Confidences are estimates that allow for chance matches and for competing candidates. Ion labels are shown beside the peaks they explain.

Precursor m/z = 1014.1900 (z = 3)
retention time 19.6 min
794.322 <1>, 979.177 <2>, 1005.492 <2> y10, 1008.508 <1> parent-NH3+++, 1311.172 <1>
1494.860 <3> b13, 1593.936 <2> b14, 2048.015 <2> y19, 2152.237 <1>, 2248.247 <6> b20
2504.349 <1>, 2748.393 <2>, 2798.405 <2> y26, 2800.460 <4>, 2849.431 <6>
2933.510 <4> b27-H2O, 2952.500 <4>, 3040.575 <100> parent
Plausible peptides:
#1 IEPIPKTVDPKLYVADQQLVDAADETTA (confidence 0.60)
Precursor neutral mass: 3039.548 Da

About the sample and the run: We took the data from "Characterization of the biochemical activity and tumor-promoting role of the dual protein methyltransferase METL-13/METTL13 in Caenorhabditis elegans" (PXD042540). Species: Caenorhabditis elegans. The digesting enzyme was Glu-C.